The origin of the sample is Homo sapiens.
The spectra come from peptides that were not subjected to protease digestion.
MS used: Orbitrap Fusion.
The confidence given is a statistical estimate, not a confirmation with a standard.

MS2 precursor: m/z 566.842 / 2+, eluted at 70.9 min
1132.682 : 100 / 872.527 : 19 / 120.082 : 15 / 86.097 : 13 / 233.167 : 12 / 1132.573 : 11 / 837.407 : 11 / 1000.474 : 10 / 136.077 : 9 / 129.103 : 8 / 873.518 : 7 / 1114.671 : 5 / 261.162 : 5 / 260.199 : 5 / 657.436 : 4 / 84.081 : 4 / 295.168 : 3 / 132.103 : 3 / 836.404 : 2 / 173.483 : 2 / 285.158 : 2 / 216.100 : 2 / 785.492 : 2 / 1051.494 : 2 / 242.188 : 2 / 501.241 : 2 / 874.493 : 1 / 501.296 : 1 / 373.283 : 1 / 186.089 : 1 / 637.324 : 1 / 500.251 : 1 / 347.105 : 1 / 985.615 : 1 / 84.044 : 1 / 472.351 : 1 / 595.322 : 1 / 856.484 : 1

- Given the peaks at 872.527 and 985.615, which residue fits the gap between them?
  The two peaks differ by 113.088; this matches leucine or isoleucine (L/I), residue mass 113.084.

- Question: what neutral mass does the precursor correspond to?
  1131.669 Da, from (m/z − 1.00728) × 2.

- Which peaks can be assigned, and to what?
  y1 +L = 132.103 | y2 +K = 260.199 | y3 +L = 373.283 | y4 +V = 472.351 | y6 +GQ = 657.436 | y7 +Q = 785.492 | y8 +S = 872.527 | y9 +L = 985.615 | b2 +FL = 261.162 | b9²⁺ = 501.296 | y2-H2O = 242.188 | a2 = 233.167 | prec = 1132.682 | internal-GQV = 285.158 | imm(Q-NH3) = 84.044 | imm(K-NH3) = 84.081 | imm(L/I) = 86.097 | imm(F) = 120.082

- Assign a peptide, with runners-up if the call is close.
  1. FLSQGQVLKL [secure, 99%]

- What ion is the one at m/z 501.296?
  Assignment for m/z 501.296: b9²⁺, i.e. the first 9 residues (FLSQGQVLK), charge 2+.

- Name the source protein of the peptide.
  ATP synthase peripheral stalk subunit OSCP, mitochondrial (ATP5PO, P48047), residues 164 to 173.

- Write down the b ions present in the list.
  b2 and b9.